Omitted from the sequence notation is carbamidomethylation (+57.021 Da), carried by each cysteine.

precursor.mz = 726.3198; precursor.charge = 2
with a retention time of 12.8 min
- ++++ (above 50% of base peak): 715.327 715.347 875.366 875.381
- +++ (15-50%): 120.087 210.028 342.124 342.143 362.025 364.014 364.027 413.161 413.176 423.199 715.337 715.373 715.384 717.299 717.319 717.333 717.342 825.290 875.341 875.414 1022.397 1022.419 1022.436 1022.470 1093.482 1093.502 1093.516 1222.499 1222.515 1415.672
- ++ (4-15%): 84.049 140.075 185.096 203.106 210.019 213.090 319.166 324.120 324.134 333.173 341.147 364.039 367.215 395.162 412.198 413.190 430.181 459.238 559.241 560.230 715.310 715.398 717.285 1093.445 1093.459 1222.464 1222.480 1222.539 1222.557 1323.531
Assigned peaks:
m/z 213.09: b2-NH3
m/z 341.15: b3-H2O
m/z 342.12: b3-NH3
m/z 413.16: b4-NH3
m/z 559.24: b5-H2O
m/z 560.23: b5-NH3
m/z 715.35: y7
m/z 717.32: prec-H2O^2
m/z 875.38: y8
m/z 1022.44: y9
m/z 1093.48: y10
m/z 1222.52: y11
Top candidate: QTEAFCPNNASGR (fairly confident)
PTMs: only the fixed ones
Formula: C58H90N20O22S
Monoisotopic mass: 1450.6259 Da
Precursor mass error: -0.6 ppm
Intensity explained: 30%
Cleavages seen: 5 of 12
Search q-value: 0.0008
Measured neutral mass: 1450.625 Da

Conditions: The biological material was derived from Streptomyces globisporus. Proteins were proteolysed with trypsin. MS instrument: TripleTOF 5600.